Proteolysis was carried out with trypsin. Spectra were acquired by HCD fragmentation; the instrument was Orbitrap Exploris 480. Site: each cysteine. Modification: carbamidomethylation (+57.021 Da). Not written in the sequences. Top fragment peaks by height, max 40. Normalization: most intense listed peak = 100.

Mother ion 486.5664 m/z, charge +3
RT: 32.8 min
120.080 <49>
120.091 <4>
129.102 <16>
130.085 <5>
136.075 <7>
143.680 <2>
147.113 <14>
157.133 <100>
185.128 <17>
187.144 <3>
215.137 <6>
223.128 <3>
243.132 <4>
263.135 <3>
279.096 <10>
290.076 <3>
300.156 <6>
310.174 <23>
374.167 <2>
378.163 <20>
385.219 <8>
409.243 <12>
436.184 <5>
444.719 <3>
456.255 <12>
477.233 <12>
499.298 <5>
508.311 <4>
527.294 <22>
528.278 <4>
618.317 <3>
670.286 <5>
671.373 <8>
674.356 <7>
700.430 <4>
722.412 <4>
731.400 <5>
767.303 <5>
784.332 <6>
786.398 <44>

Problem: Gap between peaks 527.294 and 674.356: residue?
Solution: Gap 147.062: phenylalanine (F), residue mass 147.068.

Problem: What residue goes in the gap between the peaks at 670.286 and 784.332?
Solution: The interval measures 114.046 and matches asparagine (N), residue mass 114.043.

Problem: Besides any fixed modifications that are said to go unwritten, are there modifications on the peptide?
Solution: Yes, report deamidation on N3.

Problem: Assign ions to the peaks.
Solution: 120.080 (immonium F) | 527.294 (b5) | 129.102 (y1-18) | 147.113 (y1) | 456.255 (b4) | 385.219 (b3) | 674.356 (b6) | 300.156 (int. LN(+0.98)A) | 784.332 (y6) | 436.184 (y3) | 670.286 (y5) | 499.298 (a5) | 130.085 (y1-17) | 767.303 (y6-17)

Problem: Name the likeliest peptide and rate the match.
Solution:
1. RLN(+0.98)AAFNSFCEK: 0.98

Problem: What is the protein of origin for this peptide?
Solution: FACT complex subunit spt-16 (spt-16, Q9N5R9), residues 775 to 786.

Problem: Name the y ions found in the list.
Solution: y1, y3, y5 and y6.